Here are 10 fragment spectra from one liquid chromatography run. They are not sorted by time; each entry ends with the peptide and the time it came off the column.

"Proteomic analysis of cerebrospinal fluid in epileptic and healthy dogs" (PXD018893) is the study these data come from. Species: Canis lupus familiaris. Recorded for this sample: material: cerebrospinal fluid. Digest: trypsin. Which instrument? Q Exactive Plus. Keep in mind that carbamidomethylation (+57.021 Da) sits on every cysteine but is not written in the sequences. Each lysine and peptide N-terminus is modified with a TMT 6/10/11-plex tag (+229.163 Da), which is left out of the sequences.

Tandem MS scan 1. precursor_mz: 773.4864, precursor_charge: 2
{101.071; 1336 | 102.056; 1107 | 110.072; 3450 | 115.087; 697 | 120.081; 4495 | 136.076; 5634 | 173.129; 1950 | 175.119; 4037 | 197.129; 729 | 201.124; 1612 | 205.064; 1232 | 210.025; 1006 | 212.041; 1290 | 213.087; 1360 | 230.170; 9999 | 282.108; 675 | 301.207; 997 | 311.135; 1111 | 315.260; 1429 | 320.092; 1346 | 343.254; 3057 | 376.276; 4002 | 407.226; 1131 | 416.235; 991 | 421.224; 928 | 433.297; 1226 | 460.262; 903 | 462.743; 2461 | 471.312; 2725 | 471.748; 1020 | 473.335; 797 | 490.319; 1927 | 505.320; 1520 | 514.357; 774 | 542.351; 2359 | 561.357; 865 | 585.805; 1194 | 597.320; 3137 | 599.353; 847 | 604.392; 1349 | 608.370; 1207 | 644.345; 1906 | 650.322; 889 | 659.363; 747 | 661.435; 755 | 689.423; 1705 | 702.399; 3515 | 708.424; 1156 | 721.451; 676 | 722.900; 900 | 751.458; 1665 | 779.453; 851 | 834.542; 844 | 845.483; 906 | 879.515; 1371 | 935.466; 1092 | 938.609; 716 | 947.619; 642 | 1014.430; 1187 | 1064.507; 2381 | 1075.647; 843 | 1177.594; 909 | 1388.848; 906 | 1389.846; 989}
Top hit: LQHLILPVLDR
Reliability: near certain
Ion assignments: 175.119 -> y1, 599.353 -> y5, 938.609 -> y8, 1075.647 -> y9, 343.254 -> b1, 471.312 -> b2, 608.370 -> b3, 721.451 -> b4, 834.542 -> b5, 947.619 -> b6, 315.260 -> a1, 101.071 -> Q immonium, 110.072 -> H immonium, 230.170 -> cleaved tag
Elution time: 95.8 minutes

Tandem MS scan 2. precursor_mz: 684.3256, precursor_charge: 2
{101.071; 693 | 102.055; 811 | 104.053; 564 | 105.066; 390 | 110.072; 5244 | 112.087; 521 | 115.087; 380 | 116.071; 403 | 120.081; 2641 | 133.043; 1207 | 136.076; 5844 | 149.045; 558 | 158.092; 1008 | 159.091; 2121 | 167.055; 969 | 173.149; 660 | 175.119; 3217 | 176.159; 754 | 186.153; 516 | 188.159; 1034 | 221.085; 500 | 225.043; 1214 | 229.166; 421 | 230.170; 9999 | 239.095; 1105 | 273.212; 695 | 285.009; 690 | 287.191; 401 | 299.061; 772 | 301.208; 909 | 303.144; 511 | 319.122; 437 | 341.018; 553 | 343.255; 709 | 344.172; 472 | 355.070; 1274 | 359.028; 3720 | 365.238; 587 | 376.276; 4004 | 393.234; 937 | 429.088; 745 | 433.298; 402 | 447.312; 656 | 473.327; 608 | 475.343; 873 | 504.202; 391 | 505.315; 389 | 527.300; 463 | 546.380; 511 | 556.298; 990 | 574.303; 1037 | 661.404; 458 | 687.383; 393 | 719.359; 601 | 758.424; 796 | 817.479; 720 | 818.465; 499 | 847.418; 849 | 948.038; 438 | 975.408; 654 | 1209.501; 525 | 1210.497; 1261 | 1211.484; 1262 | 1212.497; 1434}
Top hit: YYYQCWR
Reliability: near certain
Ion assignments: 175.119 -> y1, 975.408 -> y6, 393.234 -> b1, 556.298 -> b2, 719.359 -> b3, 847.418 -> b4, 158.092 -> y1-17, 344.172 -> y2-17, 504.202 -> y3-17, 365.238 -> a1, 101.071 -> Q immonium, 112.087 -> R-17 immonium, 133.043 -> C(cam) immonium, 136.076 -> Y immonium, 159.091 -> W immonium, 230.170 -> cleaved tag
Elution time: 77.5 minutes

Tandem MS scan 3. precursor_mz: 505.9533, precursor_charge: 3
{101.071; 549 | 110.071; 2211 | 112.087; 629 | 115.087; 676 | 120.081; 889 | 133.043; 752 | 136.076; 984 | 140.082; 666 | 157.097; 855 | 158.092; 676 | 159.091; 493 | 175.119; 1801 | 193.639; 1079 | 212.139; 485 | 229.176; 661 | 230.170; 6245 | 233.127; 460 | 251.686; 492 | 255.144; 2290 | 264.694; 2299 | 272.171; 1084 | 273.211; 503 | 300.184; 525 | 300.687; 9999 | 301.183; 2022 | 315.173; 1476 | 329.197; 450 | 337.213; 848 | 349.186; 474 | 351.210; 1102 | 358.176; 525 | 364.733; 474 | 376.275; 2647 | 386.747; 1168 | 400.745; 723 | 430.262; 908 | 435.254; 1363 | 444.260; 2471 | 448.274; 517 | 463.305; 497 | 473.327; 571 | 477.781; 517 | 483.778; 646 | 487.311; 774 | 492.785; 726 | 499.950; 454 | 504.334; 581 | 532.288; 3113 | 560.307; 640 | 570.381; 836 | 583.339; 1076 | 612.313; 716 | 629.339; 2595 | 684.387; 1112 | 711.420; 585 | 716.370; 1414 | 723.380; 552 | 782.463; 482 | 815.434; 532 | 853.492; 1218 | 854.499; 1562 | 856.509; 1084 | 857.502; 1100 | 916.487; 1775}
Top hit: RVDTVSPPYPR
Reliability: near certain
Ion assignments: 175.119 -> y1, 272.171 -> y2, 532.288 -> y4, 629.339 -> y5, 315.173 -> y5^2, 716.370 -> y6, 815.434 -> y7, 916.487 -> y8, 193.639 -> b1^2, 300.687 -> b3^2, 351.210 -> b4^2, 400.745 -> b5^2, 444.260 -> b6^2, 492.785 -> b7^2, 158.092 -> y1-17, 255.144 -> y2-17, 612.313 -> y5-17, 583.339 -> b3-17, 684.387 -> b4-17, 782.463 -> b5-18, 435.254 -> b6-18^2, 483.778 -> b7-18^2, 499.950 -> p-18^3, 358.176 -> internal-PPY, 112.087 -> R-17 immonium, 136.076 -> Y immonium, 230.170 -> cleaved tag
Elution time: 59.4 minutes

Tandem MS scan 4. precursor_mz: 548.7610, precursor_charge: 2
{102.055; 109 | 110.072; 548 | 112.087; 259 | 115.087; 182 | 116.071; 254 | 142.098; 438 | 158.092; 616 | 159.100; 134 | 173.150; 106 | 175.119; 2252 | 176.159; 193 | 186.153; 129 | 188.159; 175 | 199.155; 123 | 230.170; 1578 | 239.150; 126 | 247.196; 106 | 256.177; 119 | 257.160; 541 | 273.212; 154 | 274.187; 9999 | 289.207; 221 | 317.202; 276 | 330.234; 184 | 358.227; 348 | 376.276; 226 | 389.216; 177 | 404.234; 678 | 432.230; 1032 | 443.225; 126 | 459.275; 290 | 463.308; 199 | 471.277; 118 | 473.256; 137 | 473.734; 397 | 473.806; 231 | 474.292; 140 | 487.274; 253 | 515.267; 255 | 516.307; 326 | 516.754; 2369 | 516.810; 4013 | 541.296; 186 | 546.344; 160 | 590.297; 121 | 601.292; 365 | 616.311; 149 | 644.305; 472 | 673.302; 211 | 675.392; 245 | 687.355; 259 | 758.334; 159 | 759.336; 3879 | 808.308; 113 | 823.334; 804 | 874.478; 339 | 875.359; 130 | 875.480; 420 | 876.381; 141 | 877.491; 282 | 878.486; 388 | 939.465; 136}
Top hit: SDM[Oxidation]EDVR
Reliability: near certain
Ion assignments: 175.119 -> y1, 274.187 -> y2, 389.216 -> y3, 317.202 -> b1, 432.230 -> b2, 823.334 -> b5, 158.092 -> y1-17, 256.177 -> y2-18, 257.160 -> y2-17, 601.292 -> y5-64, 515.267 -> b3-64, 644.305 -> b4-64, 759.336 -> b5-64, 289.207 -> a1, 404.234 -> a2, 102.055 -> E immonium, 112.087 -> R-17 immonium, 230.170 -> cleaved tag
Elution time: 39.9 minutes

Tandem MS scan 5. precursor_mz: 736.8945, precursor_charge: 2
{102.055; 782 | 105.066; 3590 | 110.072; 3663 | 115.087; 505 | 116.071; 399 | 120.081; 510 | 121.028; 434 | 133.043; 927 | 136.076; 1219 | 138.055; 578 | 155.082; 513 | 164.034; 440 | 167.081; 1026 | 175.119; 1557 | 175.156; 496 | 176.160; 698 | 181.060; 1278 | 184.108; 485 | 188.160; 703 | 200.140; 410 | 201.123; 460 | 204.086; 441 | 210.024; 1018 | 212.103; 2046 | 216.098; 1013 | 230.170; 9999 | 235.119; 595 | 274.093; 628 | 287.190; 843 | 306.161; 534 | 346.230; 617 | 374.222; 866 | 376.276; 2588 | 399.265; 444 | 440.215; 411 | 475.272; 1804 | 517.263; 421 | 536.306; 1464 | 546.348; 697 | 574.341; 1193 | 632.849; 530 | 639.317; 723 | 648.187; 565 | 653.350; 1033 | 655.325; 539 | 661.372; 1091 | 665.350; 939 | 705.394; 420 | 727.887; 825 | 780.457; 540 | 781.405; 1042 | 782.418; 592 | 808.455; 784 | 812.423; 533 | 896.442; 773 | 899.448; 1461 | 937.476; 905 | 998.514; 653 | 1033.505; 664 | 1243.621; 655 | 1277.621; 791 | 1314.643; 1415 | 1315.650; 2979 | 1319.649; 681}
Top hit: GSTVSFECK
Reliability: near certain
Ion assignments: 376.276 -> y1, 536.306 -> y2, 665.350 -> y3, 812.423 -> y4, 899.448 -> y5, 998.514 -> y6, 287.190 -> b1, 374.222 -> b2, 475.272 -> b3, 574.341 -> b4, 661.372 -> b5, 808.455 -> b6, 937.476 -> b7, 346.230 -> a2, 546.348 -> a4, 727.887 -> p-18^2, 102.055 -> E immonium, 120.081 -> F immonium, 133.043 -> C(cam) immonium, 230.170 -> cleaved tag
Elution time: 67.4 minutes

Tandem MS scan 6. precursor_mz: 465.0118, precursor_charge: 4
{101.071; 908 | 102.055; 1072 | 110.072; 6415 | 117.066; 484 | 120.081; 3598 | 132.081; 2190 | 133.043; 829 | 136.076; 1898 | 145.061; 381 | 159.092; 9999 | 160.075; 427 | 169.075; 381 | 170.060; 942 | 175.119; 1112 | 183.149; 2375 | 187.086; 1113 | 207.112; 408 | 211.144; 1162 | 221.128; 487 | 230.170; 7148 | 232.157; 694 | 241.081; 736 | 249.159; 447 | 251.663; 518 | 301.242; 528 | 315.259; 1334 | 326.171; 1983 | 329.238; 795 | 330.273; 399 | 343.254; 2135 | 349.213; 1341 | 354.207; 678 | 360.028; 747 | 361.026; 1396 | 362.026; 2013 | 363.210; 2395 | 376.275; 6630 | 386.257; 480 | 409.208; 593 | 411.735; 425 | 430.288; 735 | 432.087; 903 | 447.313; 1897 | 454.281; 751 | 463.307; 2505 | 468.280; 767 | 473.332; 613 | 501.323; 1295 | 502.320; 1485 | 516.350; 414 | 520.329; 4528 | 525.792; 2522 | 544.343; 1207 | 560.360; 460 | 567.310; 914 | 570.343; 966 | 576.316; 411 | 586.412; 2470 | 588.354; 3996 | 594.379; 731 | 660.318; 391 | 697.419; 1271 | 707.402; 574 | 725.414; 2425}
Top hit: VTASHPLDTWGSK
Reliability: near certain
Ion assignments: 376.275 -> y1, 463.307 -> y2, 232.157 -> y2^2, 520.329 -> y3, 329.238 -> b1, 430.288 -> b2, 501.323 -> b3, 588.354 -> b4, 725.414 -> b5, 363.210 -> b5^2, 411.735 -> b6^2, 468.280 -> b7^2, 525.792 -> b8^2, 576.316 -> b9^2, 502.320 -> y3-18, 251.663 -> y3-18^2, 570.343 -> b4-18, 707.402 -> b5-18, 354.207 -> b5-18^2, 567.310 -> b9-18^2, 301.242 -> a1, 473.332 -> a3, 560.360 -> a4, 697.419 -> a5, 117.066 -> internal-GS-28, 145.061 -> internal-GS, 183.149 -> internal-PL-28, 211.144 -> internal-PL, 326.171 -> internal-PLD, 110.072 -> H immonium, 159.092 -> W immonium, 230.170 -> cleaved tag
Elution time: 71.7 minutes

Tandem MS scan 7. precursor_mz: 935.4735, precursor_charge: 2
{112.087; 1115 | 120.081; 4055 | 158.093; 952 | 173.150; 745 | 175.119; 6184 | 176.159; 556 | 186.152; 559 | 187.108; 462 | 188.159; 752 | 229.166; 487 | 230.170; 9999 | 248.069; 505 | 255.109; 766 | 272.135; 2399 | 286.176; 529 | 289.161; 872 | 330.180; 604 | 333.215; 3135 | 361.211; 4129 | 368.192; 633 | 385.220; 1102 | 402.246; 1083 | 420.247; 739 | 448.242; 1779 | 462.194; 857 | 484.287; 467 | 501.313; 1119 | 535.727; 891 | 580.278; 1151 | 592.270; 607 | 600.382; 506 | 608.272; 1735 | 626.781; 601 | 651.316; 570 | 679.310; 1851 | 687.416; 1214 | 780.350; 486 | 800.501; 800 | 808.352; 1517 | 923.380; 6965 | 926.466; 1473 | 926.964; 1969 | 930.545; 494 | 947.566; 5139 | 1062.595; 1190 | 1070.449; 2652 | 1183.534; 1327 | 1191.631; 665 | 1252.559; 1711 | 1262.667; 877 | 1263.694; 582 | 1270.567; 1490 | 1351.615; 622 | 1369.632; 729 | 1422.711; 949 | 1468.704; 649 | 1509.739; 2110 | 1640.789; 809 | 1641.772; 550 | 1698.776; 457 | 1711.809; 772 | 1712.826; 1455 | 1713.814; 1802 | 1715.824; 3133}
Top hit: MSCAEDFLSVVLNR
Reliability: near certain
Ion assignments: 175.119 -> y1, 289.161 -> y2, 402.246 -> y3, 501.313 -> y4, 600.382 -> y5, 687.416 -> y6, 800.501 -> y7, 947.566 -> y8, 1062.595 -> y9, 1191.631 -> y10, 1262.667 -> y11, 1422.711 -> y12, 1509.739 -> y13, 361.211 -> b1, 448.242 -> b2, 608.272 -> b3, 679.310 -> b4, 808.352 -> b5, 923.380 -> b6, 1070.449 -> b7, 1183.534 -> b8, 1270.567 -> b9, 1369.632 -> b10, 1468.704 -> b11, 158.093 -> y1-17, 272.135 -> y2-17, 385.220 -> y3-17, 484.287 -> y4-17, 930.545 -> y8-17, 1252.559 -> b9-18, 1351.615 -> b10-18, 333.215 -> a1, 420.247 -> a2, 580.278 -> a3, 651.316 -> a4, 926.466 -> p-18^2, 926.964 -> p-17^2, 187.108 -> internal-SV, 248.069 -> internal-SC, 286.176 -> internal-SVV, 112.087 -> R-17 immonium, 120.081 -> F immonium, 230.170 -> cleaved tag
Elution time: 116.7 minutes

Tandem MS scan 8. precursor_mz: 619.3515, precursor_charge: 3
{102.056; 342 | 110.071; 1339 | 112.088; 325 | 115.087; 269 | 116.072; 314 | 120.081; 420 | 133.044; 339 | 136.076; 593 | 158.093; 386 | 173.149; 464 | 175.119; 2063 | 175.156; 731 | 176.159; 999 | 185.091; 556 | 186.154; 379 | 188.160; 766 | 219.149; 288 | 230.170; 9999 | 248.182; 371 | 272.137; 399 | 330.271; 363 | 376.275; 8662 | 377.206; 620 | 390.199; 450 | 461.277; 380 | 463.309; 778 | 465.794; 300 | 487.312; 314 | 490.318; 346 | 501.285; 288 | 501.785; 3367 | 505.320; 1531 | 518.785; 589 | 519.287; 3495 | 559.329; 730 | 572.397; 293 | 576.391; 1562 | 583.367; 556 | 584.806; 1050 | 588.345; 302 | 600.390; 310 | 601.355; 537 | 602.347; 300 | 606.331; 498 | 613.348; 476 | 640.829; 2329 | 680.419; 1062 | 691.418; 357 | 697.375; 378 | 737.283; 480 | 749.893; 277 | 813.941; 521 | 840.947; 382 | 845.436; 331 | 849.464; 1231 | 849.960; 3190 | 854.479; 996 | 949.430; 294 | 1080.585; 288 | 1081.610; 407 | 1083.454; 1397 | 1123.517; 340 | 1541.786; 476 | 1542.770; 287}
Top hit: GNKEDYDLSK
Reliability: near certain
Ion assignments: 376.275 -> y1, 463.309 -> y2, 576.391 -> y3, 691.418 -> y4, 854.479 -> y5, 501.785 -> b5^2, 640.829 -> b7^2, 697.375 -> b8^2, 613.348 -> p-18^3, 102.056 -> E immonium, 136.076 -> Y immonium, 230.170 -> cleaved tag
Elution time: 62.8 minutes

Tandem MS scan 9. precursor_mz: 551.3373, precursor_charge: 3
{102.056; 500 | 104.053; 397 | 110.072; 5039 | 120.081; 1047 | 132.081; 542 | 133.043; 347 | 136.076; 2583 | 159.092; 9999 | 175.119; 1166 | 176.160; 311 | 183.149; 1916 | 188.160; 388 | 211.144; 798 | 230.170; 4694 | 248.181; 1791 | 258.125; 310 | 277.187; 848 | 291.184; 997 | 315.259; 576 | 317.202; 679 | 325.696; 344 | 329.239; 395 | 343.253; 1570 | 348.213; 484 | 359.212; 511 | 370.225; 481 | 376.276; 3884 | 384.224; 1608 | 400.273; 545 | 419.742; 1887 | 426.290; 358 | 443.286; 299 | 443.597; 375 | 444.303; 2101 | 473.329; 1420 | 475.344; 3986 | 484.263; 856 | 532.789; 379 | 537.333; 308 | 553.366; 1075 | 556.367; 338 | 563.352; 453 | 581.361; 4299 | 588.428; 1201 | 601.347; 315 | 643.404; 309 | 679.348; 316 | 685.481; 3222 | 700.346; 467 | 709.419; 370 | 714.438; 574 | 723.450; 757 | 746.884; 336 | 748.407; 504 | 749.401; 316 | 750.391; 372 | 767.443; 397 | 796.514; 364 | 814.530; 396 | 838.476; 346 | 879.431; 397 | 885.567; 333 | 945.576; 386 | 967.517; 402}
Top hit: ITHWAEPIVK
Reliability: near certain
Ion assignments: 376.276 -> y1, 475.344 -> y2, 588.428 -> y3, 685.481 -> y4, 814.530 -> y5, 885.567 -> y6, 443.286 -> y6^2, 343.253 -> b1, 444.303 -> b2, 581.361 -> b3, 291.184 -> b3^2, 767.443 -> b4, 384.224 -> b4^2, 838.476 -> b5, 419.742 -> b5^2, 967.517 -> b6, 484.263 -> b6^2, 532.789 -> b7^2, 796.514 -> y5-18, 426.290 -> b2-18, 563.352 -> b3-18, 315.259 -> a1, 553.366 -> a3, 183.149 -> internal-PI-28, 211.144 -> internal-PI, 258.125 -> internal-WA, 102.056 -> E immonium, 110.072 -> H immonium, 159.092 -> W immonium, 230.170 -> cleaved tag
Elution time: 81.4 minutes

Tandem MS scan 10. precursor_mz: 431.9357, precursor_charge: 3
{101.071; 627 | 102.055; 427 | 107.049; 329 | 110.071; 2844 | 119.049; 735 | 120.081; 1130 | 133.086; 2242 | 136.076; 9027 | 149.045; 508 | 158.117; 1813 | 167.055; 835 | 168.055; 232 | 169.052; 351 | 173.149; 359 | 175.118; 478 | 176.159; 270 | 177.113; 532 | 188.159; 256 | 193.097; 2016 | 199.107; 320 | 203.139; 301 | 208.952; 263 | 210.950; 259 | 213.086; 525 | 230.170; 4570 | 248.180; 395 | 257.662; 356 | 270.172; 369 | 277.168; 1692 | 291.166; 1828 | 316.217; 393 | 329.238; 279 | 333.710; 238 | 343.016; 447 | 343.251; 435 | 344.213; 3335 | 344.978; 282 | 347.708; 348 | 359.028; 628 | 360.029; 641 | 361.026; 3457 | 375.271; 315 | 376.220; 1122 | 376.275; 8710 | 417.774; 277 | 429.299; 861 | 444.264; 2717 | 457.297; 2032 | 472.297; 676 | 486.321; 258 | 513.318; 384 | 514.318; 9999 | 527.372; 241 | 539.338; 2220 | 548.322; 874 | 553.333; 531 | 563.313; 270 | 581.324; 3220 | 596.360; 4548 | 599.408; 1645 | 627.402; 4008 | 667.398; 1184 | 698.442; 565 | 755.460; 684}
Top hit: NLGLAGYK
Reliability: near certain
Ion assignments: 376.275 -> y1, 539.338 -> y2, 270.172 -> y2^2, 596.360 -> y3, 667.398 -> y4, 344.213 -> b1, 457.297 -> b2, 514.318 -> b3, 627.402 -> b4, 698.442 -> b5, 755.460 -> b6, 316.217 -> a1, 429.299 -> a2, 486.321 -> a3, 599.408 -> a4, 136.076 -> Y immonium, 230.170 -> cleaved tag
Elution time: 77.3 minutes